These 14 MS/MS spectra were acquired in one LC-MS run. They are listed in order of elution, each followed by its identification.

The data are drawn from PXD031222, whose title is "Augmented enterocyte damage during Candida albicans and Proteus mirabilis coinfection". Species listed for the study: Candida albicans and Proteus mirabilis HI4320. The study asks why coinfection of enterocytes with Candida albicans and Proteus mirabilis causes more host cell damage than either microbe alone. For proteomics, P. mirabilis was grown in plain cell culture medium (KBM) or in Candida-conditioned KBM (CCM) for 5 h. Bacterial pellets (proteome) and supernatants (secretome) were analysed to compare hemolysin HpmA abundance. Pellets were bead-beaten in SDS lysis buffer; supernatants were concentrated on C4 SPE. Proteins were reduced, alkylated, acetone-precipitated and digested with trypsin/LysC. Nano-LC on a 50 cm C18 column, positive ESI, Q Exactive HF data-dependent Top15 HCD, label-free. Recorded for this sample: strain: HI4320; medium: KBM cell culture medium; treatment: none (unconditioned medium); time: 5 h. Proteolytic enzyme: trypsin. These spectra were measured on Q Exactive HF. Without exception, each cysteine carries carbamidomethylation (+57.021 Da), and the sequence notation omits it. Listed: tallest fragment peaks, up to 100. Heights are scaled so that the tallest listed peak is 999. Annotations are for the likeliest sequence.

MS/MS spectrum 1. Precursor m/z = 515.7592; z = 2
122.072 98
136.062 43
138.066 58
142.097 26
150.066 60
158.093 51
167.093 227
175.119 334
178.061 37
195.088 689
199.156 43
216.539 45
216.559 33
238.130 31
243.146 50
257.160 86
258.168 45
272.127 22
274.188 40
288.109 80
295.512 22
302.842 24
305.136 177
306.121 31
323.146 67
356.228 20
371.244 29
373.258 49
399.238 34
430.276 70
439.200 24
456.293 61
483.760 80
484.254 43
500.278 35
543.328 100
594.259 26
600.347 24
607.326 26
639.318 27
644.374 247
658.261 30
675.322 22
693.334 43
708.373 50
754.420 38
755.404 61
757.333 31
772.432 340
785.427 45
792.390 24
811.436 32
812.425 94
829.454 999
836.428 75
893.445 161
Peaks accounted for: 175.119 -> y1; 274.188 -> y2; 373.258 -> y3; 607.326 -> y5; 708.373 -> y6; 836.428 -> y7; 893.445 -> y8; 195.088 -> b2; 323.146 -> b3; 658.261 -> b6; 757.333 -> b7; 158.093 -> y1-NH3; 257.160 -> y2-NH3; 356.228 -> y3-NH3; 456.293 -> y4-CH4SO; 543.328 -> y5-CH4SO; 644.374 -> y6-CH4SO; 772.432 -> y7-CH4SO; 829.454 -> y8-CH4SO; 305.136 -> b3-H2O; 306.121 -> b3-NH3; 594.259 -> b6-CH4SO; 693.334 -> b7-CH4SO; 167.093 -> a2; 483.760 -> parent-CH4SO++
Shortlist:
#1 HGQTSM[Oxidation]VVR (confidence 0.99)

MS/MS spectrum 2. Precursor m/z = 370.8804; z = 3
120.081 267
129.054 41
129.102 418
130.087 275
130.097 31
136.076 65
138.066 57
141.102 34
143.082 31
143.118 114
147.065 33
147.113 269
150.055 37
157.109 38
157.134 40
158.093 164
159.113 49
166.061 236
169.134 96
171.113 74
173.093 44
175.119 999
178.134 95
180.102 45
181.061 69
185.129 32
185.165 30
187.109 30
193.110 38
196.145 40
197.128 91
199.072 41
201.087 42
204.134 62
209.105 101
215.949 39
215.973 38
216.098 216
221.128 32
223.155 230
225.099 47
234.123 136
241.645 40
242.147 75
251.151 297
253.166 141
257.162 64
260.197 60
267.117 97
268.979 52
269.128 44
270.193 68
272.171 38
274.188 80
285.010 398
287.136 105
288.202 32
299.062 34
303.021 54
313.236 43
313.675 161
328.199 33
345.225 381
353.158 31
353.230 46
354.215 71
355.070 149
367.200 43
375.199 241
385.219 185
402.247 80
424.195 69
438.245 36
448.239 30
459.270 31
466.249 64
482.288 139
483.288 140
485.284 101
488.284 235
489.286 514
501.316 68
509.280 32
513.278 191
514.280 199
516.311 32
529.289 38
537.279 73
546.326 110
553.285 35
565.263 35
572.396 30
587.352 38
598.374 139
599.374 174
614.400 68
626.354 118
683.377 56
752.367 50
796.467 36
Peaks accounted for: 147.113 -> y1; 260.197 -> y2; 546.326 -> y5; 683.377 -> y6; 796.467 -> y7; 187.109 -> b2; 129.102 -> y1-H2O; 130.087 -> y1-NH3; 159.113 -> a2
Shortlist:
#1 VSQLHSQAIK (confidence 0.90)

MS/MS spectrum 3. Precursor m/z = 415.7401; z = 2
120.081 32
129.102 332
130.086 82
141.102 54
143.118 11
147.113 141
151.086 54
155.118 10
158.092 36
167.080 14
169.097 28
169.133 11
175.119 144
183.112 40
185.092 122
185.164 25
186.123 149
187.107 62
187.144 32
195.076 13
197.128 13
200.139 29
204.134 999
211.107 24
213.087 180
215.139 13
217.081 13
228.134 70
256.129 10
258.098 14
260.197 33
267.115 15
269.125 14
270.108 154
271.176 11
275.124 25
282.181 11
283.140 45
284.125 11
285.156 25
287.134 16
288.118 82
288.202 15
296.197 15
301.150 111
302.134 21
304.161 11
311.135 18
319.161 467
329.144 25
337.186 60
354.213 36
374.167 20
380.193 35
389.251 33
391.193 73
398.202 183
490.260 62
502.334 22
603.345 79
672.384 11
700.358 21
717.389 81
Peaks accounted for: 175.119 -> y1; 304.161 -> y2; 391.193 -> y3; 490.260 -> y4; 603.345 -> y5; 717.389 -> y6; 228.134 -> b2; 158.092 -> y1-NH3; 287.134 -> y2-NH3; 374.167 -> y3-NH3; 700.358 -> y6-NH3; 211.107 -> b2-NH3; 200.139 -> a2
Shortlist:
#1 INLVSER (confidence 0.90)

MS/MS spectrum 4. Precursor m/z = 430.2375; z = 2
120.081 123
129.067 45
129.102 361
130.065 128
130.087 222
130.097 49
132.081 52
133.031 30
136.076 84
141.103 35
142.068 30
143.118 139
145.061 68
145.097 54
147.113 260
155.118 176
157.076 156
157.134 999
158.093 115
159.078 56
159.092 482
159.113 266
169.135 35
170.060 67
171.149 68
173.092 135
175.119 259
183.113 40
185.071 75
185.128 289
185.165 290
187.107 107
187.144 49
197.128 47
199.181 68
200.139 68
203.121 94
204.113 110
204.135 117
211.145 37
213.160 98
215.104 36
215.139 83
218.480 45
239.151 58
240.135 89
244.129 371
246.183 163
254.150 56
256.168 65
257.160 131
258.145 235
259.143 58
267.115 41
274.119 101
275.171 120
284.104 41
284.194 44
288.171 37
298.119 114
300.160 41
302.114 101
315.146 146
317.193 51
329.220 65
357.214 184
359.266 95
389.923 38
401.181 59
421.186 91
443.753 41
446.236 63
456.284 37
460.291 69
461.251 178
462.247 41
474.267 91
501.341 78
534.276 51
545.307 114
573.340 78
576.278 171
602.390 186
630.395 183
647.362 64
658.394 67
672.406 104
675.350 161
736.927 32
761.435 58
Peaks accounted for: 147.113 -> y1; 275.171 -> y2; 461.251 -> y3; 576.278 -> y4; 675.350 -> y5; 185.128 -> b2; 284.194 -> b3; 129.102 -> y1-H2O; 130.087 -> y1-NH3; 257.160 -> y2-H2O; 258.145 -> y2-NH3; 157.134 -> a2; 401.181 -> internal VDW; 159.092 -> W immonium
Shortlist:
#1 ALVDWQK (confidence 0.99)

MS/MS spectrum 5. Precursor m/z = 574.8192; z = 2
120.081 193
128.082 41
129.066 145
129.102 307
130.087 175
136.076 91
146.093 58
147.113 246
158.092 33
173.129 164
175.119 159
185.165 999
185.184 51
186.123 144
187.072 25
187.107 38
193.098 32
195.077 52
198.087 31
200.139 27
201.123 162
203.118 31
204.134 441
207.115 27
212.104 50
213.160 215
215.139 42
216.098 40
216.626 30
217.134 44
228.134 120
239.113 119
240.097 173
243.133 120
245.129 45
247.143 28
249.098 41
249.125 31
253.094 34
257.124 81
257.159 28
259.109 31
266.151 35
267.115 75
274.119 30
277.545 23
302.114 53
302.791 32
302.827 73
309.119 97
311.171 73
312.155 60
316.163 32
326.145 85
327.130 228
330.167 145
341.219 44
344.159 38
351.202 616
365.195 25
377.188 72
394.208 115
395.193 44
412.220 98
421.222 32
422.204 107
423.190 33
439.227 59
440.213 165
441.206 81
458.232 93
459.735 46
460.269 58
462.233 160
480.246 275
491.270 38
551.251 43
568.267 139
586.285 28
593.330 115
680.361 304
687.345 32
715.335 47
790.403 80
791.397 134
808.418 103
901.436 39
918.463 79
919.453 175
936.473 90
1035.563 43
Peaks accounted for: 147.113 -> y1; 204.134 -> y2; 351.202 -> y3; 480.246 -> y4; 593.330 -> y5; 680.361 -> y6; 808.418 -> y7; 936.473 -> y8; 213.160 -> b2; 341.219 -> b3; 129.102 -> y1-H2O; 130.087 -> y1-NH3; 186.123 -> y2-H2O; 187.107 -> y2-NH3; 462.233 -> y4-H2O; 790.403 -> y7-H2O; 791.397 -> y7-NH3; 918.463 -> y8-H2O; 919.453 -> y8-NH3; 459.735 -> y8-H2O++; 185.165 -> a2; 173.129 -> internal SL-CO; 198.087 -> internal QS-H2O; 200.139 -> internal VQ-CO; 201.123 -> internal SL; 215.139 -> internal LE-CO; 216.098 -> internal QS; 228.134 -> internal VQ; 243.133 -> internal LE; 257.124 -> internal QQ; 312.155 -> internal SLE-H2O; 330.167 -> internal SLE; 120.081 -> F immonium
Shortlist:
#1 IVQQSLEFGK (confidence 0.99)

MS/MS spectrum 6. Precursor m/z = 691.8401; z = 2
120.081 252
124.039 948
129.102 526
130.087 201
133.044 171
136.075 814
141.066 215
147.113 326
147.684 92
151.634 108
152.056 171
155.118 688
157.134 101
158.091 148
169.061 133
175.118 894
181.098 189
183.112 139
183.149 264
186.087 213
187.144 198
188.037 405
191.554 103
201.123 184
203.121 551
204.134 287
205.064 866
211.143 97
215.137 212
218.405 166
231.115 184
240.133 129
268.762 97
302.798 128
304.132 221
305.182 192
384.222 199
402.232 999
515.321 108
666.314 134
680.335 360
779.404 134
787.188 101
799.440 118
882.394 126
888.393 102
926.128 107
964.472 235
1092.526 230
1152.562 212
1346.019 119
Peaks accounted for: 175.118 -> y1; 680.335 -> y5; 779.404 -> y6; 1152.562 -> y10; 231.115 -> b2; 158.091 -> y1-NH3; 203.121 -> a2; 136.075 -> Y immonium
Shortlist:
#1 VMSTGQVYNIDR (confidence 0.90)
Likely interfering peptide: GM[Oxidation]VEGM[Oxidation]DDLPTGK, 2+, precursor 691.30. Ions: 147.113 -> y1; 204.134 -> y2; 205.064 -> b2; 304.132 -> b3; 305.182 -> y3; 402.232 -> y4; 515.321 -> y5

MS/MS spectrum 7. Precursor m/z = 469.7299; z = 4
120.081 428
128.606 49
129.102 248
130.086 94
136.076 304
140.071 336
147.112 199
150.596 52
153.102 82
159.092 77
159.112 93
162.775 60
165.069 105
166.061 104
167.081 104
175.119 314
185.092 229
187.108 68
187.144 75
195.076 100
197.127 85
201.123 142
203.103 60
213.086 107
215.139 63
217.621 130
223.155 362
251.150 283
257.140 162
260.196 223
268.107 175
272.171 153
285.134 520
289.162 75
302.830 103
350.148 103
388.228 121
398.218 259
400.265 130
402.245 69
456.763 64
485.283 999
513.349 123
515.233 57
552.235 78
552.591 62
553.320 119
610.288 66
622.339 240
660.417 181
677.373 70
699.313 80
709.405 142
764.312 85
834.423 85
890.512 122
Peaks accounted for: 175.119 -> y1; 289.162 -> y2; 388.228 -> y3; 485.283 -> y4; 622.339 -> y5; 834.423 -> y7; 213.086 -> b2-H2O; 610.288 -> b5-H2O; 203.103 -> a2; 350.148 -> internal PDH; 398.218 -> internal IFH; 120.081 -> F immonium
Shortlist:
#1 ETIFHIEGDPDHPVNR (confidence 0.90)
Likely interfering peptide: M[Oxidation]QGSVTEFLKPR, 3+, precursor 470.25. Ions: 272.171 -> y2; 400.265 -> y3; 513.349 -> y4; 660.417 -> y5; 890.512 -> y7

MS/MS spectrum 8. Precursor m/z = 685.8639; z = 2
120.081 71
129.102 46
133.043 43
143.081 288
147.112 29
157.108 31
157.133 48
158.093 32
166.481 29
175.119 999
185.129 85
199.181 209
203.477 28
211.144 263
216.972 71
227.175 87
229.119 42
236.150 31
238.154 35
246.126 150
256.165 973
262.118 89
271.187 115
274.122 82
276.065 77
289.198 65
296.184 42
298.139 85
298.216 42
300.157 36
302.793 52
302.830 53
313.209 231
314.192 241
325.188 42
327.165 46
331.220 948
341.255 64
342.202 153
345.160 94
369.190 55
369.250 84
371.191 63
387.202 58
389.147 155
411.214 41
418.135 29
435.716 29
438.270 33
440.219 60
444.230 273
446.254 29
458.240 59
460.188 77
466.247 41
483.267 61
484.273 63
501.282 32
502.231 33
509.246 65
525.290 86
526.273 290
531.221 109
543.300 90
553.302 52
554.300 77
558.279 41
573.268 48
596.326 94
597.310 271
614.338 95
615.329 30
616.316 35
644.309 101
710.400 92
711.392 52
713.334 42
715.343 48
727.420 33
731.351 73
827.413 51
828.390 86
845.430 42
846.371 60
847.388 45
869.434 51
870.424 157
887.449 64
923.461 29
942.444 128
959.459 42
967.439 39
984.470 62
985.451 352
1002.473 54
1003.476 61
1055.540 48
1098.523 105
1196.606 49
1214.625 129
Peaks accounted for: 175.119 -> y1; 331.220 -> y2; 543.300 -> y4; 614.338 -> y5; 727.420 -> y6; 887.449 -> y7; 444.230 -> y7++; 1002.473 -> y8; 558.279 -> y9++; 143.081 -> b2; 256.165 -> b3; 369.250 -> b4; 484.273 -> b5; 644.309 -> b6; 1196.606 -> b11; 157.108 -> y1-H2O; 158.093 -> y1-NH3; 313.209 -> y2-H2O; 314.192 -> y2-NH3; 525.290 -> y4-H2O; 526.273 -> y4-NH3; 596.326 -> y5-H2O; 597.310 -> y5-NH3; 710.400 -> y6-NH3; 869.434 -> y7-H2O; 870.424 -> y7-NH3; 435.716 -> y7-NH3++; 984.470 -> y8-H2O; 985.451 -> y8-NH3; 238.154 -> b3-H2O; 341.255 -> a4; 616.316 -> a6; 157.133 -> internal AL-CO; 185.129 -> internal AL; 199.181 -> internal LI-CO; 227.175 -> internal LI; 229.119 -> internal ID; 246.126 -> internal CL-CO; 274.122 -> internal CL; 276.065 -> internal DC; 342.202 -> internal LID; 345.160 -> internal CLA; 369.190 -> internal PDR; 389.147 -> internal IDC; 460.188 -> internal DCLA; 502.231 -> internal LIDC; 133.043 -> C(cam) immonium; 1003.476 -> y8 isotope
Shortlist:
#1 AALIDCLAPDRR (confidence 0.99)

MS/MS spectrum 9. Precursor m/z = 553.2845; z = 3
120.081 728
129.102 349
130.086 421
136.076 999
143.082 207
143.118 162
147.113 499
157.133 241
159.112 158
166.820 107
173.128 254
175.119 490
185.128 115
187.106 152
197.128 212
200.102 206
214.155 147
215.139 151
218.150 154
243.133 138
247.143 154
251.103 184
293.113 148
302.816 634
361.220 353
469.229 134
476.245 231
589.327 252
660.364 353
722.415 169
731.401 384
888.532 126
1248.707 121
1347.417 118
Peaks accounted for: 175.119 -> y1; 361.220 -> y3; 476.245 -> y4; 589.327 -> y5; 660.364 -> y6; 731.401 -> y7; 143.082 -> b2
Shortlist:
#1 AAIEEAQDVAALDSVR (confidence 0.90)

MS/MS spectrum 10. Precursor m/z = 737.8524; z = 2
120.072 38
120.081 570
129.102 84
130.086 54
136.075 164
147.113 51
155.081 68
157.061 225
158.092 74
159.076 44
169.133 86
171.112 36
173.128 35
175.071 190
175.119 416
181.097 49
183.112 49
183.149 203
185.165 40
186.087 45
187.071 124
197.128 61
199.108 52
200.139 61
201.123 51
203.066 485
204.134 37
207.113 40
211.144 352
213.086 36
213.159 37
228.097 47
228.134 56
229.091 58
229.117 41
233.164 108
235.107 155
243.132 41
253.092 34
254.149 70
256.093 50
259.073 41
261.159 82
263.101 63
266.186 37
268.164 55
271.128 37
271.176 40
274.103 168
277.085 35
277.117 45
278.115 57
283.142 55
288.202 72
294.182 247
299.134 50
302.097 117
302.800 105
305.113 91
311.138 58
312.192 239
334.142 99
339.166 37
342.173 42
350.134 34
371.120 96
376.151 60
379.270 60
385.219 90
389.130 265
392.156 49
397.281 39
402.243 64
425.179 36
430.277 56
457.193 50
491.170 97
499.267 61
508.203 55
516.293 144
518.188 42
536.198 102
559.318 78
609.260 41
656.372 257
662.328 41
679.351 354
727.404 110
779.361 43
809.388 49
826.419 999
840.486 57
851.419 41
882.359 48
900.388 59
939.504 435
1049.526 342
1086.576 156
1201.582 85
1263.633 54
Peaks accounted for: 175.119 -> y1; 288.202 -> y2; 402.243 -> y3; 516.293 -> y4; 679.351 -> y5; 826.419 -> y6; 939.504 -> y7; 1086.576 -> y8; 203.066 -> b2; 274.103 -> b3; 389.130 -> b4; 536.198 -> b5; 158.092 -> y1-NH3; 271.176 -> y2-NH3; 385.219 -> y3-NH3; 499.267 -> y4-NH3; 662.328 -> y5-NH3; 809.388 -> y6-NH3; 256.093 -> b3-H2O; 371.120 -> b4-H2O; 518.188 -> b5-H2O; 175.071 -> a2; 508.203 -> a5; 159.076 -> internal DA-CO; 187.071 -> internal DA; 229.091 -> internal NN; 233.164 -> internal FI-CO; 235.107 -> internal DF-CO; 261.159 -> internal FI; 263.101 -> internal DF; 278.115 -> internal YN; 283.142 -> internal FY-CO; 302.097 -> internal DAD; 311.138 -> internal FY; 334.142 -> internal ADF; 392.156 -> internal YNN; 425.179 -> internal FYN; 120.081 -> F immonium; 136.075 -> Y immonium
Shortlist:
#1 SDADFIFYNNLR (confidence 0.99)
Likely interfering peptide: GAVEHDGFSPVEM[Oxidation]IAPGVIDR, 3+, precursor 738.03. Ions: 228.134 -> b3; 559.318 -> y5; 609.260 -> b6; 656.372 -> y6; 727.404 -> y7; 840.486 -> y8; 900.388 -> b9

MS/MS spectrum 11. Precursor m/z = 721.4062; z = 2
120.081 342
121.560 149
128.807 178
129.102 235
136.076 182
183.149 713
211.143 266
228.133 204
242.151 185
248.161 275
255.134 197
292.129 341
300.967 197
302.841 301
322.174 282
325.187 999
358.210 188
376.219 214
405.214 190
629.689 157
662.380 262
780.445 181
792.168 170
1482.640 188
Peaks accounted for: 248.161 -> y2; 376.219 -> y3; 322.174 -> b3; 662.380 -> b6; 129.102 -> y1-H2O; 358.210 -> y3-H2O; 325.187 -> internal PLN; 405.214 -> internal LYQ; 136.076 -> Y immonium
Shortlist:
#1 [Gln->pyro-Glu]-QLPLNLYQIQTK (confidence 0.90)

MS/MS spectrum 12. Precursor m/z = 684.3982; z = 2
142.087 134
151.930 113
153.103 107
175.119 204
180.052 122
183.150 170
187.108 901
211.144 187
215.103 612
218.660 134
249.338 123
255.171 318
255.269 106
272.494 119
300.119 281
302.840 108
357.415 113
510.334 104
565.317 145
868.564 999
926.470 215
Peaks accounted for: 175.119 -> y1; 868.564 -> y8; 215.103 -> b2; 187.108 -> a2; 183.150 -> internal LP-CO; 211.144 -> internal LP
Shortlist:
#1 DVDGLPIIGLSLR (confidence 0.90)

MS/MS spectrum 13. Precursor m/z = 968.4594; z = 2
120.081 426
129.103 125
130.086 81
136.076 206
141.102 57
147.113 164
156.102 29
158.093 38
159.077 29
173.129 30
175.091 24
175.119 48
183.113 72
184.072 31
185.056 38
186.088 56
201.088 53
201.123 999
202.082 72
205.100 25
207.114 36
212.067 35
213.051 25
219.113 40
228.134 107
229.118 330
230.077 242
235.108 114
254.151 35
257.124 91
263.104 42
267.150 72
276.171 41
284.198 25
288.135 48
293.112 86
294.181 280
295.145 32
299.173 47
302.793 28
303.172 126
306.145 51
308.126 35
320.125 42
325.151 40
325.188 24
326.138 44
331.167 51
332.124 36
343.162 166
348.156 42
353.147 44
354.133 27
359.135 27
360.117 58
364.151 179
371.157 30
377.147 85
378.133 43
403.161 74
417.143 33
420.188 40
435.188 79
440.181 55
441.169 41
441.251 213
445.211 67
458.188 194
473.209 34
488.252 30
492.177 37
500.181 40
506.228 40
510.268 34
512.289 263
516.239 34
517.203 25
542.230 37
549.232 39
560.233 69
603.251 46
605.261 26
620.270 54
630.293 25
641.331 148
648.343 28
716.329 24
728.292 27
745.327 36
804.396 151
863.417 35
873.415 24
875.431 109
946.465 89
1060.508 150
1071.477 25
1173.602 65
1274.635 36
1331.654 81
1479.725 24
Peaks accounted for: 147.113 -> y1; 294.181 -> y2; 441.251 -> y3; 512.289 -> y4; 641.331 -> y5; 804.396 -> y6; 875.431 -> y7; 946.465 -> y8; 1060.508 -> y9; 1173.602 -> y10; 1274.635 -> y11; 1331.654 -> y12; 229.118 -> b2; 343.162 -> b3; 458.188 -> b4; 605.261 -> b5; 129.103 -> y1-H2O; 130.086 -> y1-NH3; 276.171 -> y2-H2O; 325.151 -> b3-H2O; 326.138 -> b3-NH3; 440.181 -> b4-H2O; 441.169 -> b4-NH3; 201.123 -> a2; 158.093 -> internal NA-CO; 159.077 -> internal GT; 186.088 -> internal NA; 201.088 -> internal EA; 202.082 -> internal ND-CO; 207.114 -> internal AY-CO; 219.113 -> internal AF; 228.134 -> internal LN; 230.077 -> internal ND; 235.108 -> internal AY; 257.124 -> internal NAA; 263.104 -> internal DF; 267.150 -> internal FF-CO; 288.135 -> internal FGT-H2O; 293.112 -> internal YE; 295.145 -> internal FF; 299.173 -> internal INA; 306.145 -> internal FGT; 320.125 -> internal DFG; 348.156 -> internal EAF; 364.151 -> internal AYE; 377.147 -> internal NDF; 420.188 -> internal NAAY; 435.188 -> internal AAYE; 120.081 -> F immonium; 136.076 -> Y immonium
Shortlist:
#1 DLNDFGTINAAYEAFFK (confidence 0.99)

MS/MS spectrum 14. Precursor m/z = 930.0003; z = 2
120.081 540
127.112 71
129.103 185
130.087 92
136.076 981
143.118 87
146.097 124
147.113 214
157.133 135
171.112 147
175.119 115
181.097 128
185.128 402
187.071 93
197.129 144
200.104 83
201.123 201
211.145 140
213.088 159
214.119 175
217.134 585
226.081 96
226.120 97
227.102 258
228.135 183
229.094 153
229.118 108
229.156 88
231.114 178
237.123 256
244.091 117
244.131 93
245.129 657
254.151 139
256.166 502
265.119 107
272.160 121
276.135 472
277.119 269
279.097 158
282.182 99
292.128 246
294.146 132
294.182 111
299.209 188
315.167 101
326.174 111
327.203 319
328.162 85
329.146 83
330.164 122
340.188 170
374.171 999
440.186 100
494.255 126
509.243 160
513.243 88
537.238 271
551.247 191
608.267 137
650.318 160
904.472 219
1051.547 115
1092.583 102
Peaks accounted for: 147.113 -> y1; 551.247 -> y5; 650.318 -> y6; 185.128 -> b2; 256.166 -> b3; 327.203 -> b4; 129.103 -> y1-H2O; 130.087 -> y1-NH3; 201.123 -> y2-NH3; 157.133 -> a2; 299.209 -> a4
Shortlist:
#1 IAAAINNVLSELVSDMAK (confidence 0.90)